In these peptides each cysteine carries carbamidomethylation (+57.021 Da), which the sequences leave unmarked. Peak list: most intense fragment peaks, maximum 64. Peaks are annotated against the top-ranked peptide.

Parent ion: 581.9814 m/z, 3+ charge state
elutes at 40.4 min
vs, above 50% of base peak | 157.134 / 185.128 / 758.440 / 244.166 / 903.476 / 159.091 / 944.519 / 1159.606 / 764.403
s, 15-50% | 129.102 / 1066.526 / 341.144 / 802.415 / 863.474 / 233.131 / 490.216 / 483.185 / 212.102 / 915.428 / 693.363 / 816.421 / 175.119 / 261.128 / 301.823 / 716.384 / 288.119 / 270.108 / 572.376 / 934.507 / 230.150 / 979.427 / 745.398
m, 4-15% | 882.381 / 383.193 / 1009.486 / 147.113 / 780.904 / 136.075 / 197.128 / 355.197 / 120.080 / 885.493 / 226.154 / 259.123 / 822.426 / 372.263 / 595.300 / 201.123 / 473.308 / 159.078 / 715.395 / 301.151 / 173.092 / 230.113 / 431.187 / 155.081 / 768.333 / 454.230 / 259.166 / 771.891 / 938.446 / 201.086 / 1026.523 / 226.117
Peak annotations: 147.11 y1 +K | 244.17 y2 +P | 372.26 y3 +K | 473.31 y4 +T | 572.38 y5 +V | 758.44 y7 +GE | 944.52 y8 +W | 1159.61 y10 +SQ | 185.13 b2 +IA | 129.10 y1-H2O | 226.15 y2-H2O | 771.89 y14-NH3++ | 454.23 b5-H2O | 157.13 a2 | 270.11 internal EGT-H2O | 288.12 internal EGT | 159.09 imm. W
Peptide candidates: {"IAEGTISQWGEVTKPK": "99%"}
Formula: C78H126N20O25
Calculated mass: 1742.9203 Da
Intensity explained: 43%
Bonds covered: 9 of 15
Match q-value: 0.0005
Protein: RNA polymerase II degradation factor 1 (SMACR_00817, A0A8S9A1L1)
Position in protein: 98-113
Precursor neutral mass: 1742.922 Da
Residues the ladder does not order: I1-A2, E3-I6, S7-Q8, G10-E11

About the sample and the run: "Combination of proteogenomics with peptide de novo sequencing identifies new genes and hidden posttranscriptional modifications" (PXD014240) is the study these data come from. organism=Sordaria macrospora. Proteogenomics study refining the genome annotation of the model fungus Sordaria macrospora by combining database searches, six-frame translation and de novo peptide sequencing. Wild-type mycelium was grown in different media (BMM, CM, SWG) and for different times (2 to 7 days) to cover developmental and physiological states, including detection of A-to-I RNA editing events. Experimental condition: strain: R19027 (wild type); genotype: wild type; genome: PRJNA391581; material: mycelium; time: 7 days; medium: BMM liquid medium; method: trypsin digestion, pH 8. Digested with trypsin.